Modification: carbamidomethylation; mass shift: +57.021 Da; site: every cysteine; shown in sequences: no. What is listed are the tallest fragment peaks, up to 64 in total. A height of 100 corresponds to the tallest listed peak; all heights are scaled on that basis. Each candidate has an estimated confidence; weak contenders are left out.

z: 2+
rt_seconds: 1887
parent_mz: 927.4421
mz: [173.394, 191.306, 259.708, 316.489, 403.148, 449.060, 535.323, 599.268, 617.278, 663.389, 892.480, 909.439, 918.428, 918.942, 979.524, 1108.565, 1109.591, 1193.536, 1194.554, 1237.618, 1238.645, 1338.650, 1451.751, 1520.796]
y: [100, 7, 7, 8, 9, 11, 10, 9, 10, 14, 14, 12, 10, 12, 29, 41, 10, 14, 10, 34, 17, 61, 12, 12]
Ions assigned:
- 403.15: b4
- 535.32: y5
- 599.27: b6-H2O
- 617.28: b6
- 663.39: y7
- 892.48: y9
- 918.43: prec-H2O^2
- 918.94: prec-NH3^2
- 979.52: y10
- 1108.57: y11
- 1237.62: y12
- 1338.65: y13
- 1451.75: y14
Likeliest peptide: GSEELTEESTQGAGFLAK - 90%
Chemical formula: C78H124N20O32; Precursor mass error: +0.3 ppm; Bonds covered: 8 of 17; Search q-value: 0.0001; Stretches of unproven order: G1-E4, T10-Q11, G12-A13, G14-K18

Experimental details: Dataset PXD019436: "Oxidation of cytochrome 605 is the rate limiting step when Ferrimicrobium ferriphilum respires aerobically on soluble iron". The sample was obtained from Ferrimicrobium acidiphilum DSM 19497. Sample details: run type: fraction series; strain: DSM 19497; material: cells; fraction: basic reverse phase fraction 04. Digestion of the proteins employed trypsin. Fragmentation was carried out by HCD, with Orbitrap Fusion as the instrument.